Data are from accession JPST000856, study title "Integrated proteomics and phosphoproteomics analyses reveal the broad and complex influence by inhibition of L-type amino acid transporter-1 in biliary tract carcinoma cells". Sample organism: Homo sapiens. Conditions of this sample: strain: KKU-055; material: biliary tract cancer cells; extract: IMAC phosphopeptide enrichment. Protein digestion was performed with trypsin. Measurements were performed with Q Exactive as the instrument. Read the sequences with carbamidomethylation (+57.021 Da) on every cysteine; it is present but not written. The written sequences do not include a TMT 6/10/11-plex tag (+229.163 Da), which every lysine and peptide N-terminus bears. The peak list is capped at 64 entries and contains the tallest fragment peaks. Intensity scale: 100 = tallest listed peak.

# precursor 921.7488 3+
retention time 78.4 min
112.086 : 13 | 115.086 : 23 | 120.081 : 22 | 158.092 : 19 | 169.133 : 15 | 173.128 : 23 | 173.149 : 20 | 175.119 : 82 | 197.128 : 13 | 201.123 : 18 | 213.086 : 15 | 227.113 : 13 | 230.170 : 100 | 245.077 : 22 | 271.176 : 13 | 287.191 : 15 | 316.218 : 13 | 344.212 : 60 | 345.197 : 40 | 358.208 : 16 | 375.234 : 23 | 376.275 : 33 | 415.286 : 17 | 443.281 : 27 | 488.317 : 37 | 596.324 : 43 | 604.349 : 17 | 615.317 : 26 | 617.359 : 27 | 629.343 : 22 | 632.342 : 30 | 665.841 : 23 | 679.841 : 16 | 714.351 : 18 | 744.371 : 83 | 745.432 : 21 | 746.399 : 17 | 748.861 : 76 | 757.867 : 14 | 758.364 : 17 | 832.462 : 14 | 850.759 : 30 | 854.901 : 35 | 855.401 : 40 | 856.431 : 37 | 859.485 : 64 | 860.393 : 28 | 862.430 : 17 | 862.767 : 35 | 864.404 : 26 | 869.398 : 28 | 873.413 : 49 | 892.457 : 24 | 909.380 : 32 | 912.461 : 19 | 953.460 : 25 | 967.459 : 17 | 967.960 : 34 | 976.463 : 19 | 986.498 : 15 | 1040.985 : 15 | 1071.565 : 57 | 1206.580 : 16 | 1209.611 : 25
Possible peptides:
- NVGEDELSRES(+79.97)S(+79.97)PDIEEISLR [95%]
Formula: C105[13C]4H182N29[15N]O49P2 | Theoretical neutral mass: 2762.2252 Da | Error: -0.2 ppm | Cleavages seen: 15 of 20 | Protein match: Armadillo repeat-containing X-linked protein 4 (ARMCX4, Q5H9R4) | Taxon: Homo sapiens | Measured neutral mass: 2762.225 Da | Residues the ladder does not order: G3-E4, S8-R9, P13-D14, S19-L20
Peak assignments: 112.086: imm. R-NH3, 158.092: y1-NH3, 173.128: int(LS-CO), 175.119: y1, 201.123: int(LS), 213.086: int(PD), 230.170: cleaved tag, 245.077: int(ED), 271.176: y2-NH3, 316.218: a1, 344.212: b1, 358.208: y3-NH3, 375.234: y3, 415.286: a2, 443.281: b2, 488.317: y4, 615.317: b9 2+, 617.359: y5, 629.343: b4, 679.841: b10 2+, 714.351: b11-H3PO4 2+, 744.371: b5, 746.399: y6, 855.401: b6-H2O, 859.485: y7, 873.413: b6, 986.498: b7, 1071.565: y9